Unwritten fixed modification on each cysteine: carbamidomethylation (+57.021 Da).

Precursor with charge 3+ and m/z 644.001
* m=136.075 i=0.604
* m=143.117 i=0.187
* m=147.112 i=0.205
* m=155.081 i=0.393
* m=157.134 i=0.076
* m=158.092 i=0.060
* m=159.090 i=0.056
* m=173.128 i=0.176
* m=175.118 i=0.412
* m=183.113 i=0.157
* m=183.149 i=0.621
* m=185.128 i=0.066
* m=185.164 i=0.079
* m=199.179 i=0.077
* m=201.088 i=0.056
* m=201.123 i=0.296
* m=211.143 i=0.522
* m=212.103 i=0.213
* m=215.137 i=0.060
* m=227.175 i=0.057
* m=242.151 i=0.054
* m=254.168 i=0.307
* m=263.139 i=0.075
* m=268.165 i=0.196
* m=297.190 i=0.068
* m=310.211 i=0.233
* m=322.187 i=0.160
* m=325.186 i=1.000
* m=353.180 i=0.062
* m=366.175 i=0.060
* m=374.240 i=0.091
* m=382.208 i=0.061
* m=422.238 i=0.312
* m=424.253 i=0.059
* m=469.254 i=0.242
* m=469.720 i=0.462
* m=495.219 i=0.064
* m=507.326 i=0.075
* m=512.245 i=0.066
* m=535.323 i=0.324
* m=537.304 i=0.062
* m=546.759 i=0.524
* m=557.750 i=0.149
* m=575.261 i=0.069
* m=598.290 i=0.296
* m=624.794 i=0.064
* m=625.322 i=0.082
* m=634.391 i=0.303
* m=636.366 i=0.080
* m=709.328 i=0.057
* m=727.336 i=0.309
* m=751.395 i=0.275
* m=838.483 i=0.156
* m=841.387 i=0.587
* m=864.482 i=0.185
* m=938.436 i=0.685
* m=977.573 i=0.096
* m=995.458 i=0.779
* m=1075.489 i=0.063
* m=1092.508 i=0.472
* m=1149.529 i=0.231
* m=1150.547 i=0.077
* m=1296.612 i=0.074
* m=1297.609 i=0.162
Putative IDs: {"PINPIVFGPGPNEEFFR": "firm"}
Modified residues: none | Chemical formula: C92H132N22O24 | Theoretical neutral mass: 1928.9785 Da | Intensity explained: 69% | Bonds covered: 15 of 16 | Protein's organism: Phaeodactylum tricornutum | Specificity: one end was not made by the enzyme | Residues the ladder does not order: P1-I2
Peaks accounted for: b3 = 325.186, y8 = 995.458, y7 = 938.436, a2 = 183.149, y6 = 841.387, y9 2+ = 546.759, b2 = 211.143, y9 = 1092.508, y7 2+ = 469.720, y1 = 175.118, int(GP) = 155.081, b5 = 535.323, b4 = 422.238, y5 = 727.336, b6 = 634.391, y4 = 598.290, y3 = 469.254, int(PIV) = 310.211, y10 = 1149.529, int(NP) = 212.103, y2 = 322.187, b8 = 838.483, a5 = 507.326, y10 2+ = 575.261, a3 = 297.190, int(PGPNE) = 495.219, y9-NH3 = 1075.489, y1-NH3 = 158.092, int(PGPN) = 366.175, int(NPIV) = 424.253, y5-H2O = 709.328

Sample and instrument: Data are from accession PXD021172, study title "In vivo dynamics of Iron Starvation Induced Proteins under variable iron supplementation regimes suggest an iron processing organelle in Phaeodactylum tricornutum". The sample originates from Phaeodactylum tricornutum. The sample: material: cells. The digesting enzyme was trypsin. Which instrument? Q Exactive Plus.